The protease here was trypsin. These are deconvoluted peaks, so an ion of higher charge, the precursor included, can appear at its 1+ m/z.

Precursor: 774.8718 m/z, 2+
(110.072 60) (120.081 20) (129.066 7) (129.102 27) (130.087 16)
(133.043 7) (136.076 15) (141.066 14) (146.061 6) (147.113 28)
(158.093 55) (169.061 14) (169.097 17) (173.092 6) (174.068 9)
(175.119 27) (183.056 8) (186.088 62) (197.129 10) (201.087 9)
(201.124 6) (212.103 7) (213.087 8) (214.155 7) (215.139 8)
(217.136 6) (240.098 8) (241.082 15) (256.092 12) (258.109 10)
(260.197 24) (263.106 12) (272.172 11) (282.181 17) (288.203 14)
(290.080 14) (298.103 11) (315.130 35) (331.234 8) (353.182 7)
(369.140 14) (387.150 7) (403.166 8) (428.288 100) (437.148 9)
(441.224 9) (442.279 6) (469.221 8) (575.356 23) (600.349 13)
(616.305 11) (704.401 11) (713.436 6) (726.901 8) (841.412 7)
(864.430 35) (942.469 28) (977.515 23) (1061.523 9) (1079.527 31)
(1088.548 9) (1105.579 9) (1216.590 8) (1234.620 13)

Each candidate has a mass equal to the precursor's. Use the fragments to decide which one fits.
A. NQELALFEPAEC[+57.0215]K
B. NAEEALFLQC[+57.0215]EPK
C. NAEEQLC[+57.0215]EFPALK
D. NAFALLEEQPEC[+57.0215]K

C, which is NAEEQLC[+57.0215]EFPALK. Matched b and y ion counts: 1 for A, 5 for B, 12 for C and 3 for D.

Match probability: 99%
Ion assignments:
immonium F	120.081
y1-H2O+	129.102
y1-NH3+	130.087
immonium C(cam)	133.043
y1+	147.113
a2+	158.093
b2-NH3+	169.061
internal-PA	169.097
internal-AE-CO	173.092
b2+	186.088
internal-AE	201.087
internal-EQ-H2O	240.098
internal-EQ	258.109
y2+	260.197
internal-PAL	282.181
internal-C[+57.0215]E	290.080
b3-NH3+	298.103
b3+	315.130
y3+	331.234
internal-EEQ-H2O	369.140
internal-EEQ	387.150
internal-LC[+57.0215]E	403.166
y4+	428.288
internal-C[+57.0215]EF	437.148
y5+	575.356
y6+	704.401
y7+	864.430
y8+	977.515
y9-NH3+	1088.548
y9+	1105.579
y10+	1234.620